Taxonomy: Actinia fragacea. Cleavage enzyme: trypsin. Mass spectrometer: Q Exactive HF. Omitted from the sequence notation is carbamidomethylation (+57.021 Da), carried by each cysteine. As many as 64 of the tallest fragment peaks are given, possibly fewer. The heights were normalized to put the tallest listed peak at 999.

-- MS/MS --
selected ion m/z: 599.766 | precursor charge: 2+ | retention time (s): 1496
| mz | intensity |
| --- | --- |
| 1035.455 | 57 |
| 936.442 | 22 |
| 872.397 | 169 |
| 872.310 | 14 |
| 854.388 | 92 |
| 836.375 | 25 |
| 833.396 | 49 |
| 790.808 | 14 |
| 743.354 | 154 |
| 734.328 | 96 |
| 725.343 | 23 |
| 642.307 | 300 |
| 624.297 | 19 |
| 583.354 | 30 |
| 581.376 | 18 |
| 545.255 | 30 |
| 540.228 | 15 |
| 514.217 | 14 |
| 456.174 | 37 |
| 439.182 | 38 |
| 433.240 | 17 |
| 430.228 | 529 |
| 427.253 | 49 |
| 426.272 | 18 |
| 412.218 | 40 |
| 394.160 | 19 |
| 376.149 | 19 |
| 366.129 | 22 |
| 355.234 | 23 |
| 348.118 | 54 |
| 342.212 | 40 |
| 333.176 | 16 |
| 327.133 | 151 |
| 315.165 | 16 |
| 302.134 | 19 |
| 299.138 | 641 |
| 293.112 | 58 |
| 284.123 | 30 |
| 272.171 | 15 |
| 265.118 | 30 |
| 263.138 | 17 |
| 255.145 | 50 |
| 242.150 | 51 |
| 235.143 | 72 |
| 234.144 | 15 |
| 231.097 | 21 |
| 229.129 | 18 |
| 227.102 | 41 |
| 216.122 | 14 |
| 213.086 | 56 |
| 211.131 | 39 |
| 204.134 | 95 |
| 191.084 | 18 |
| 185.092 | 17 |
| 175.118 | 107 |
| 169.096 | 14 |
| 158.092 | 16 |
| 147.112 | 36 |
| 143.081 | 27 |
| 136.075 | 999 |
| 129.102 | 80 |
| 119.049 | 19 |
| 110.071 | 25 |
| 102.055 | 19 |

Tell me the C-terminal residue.
The residue is lysine (K).

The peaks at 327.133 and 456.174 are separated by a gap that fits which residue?
The observed gap, 129.041, agrees with the residue mass of glutamate (E), 129.043.

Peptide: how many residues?
10 residues.

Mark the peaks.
{"102.06": "E immonium", "129.10": "y1-H2O", "136.08": "Y immonium", "147.11": "y1", "185.09": "internal PD-CO", "204.13": "y2", "213.09": "internal PD", "227.10": "internal PE", "231.10": "internal ET", "265.12": "internal YE-CO", "284.12": "internal PEG", "293.11": "internal YE", "299.14": "a2", "315.17": "y3-H2O", "327.13": "b2", "333.18": "y3", "376.15": "internal YET-H2O", "394.16": "internal YET", "412.22": "y4-H2O", "430.23": "y4", "439.18": "internal PDPE", "456.17": "b3", "545.26": "y5", "624.30": "y6-H2O", "642.31": "y6", "725.34": "y7-H2O", "743.35": "y7", "854.39": "y8-H2O", "872.40": "y8", "1035.46": "y9"}

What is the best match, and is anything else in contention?
YYETPDPEGK [confident, 99%]

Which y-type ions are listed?
y1, y2, y3, y4, y5, y6, y7, y8 and y9.

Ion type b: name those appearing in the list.
b2 and b3.

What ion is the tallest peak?
The peak at m/z 136.075 belongs to Y immonium, i.e. the immonium ion of tyrosine.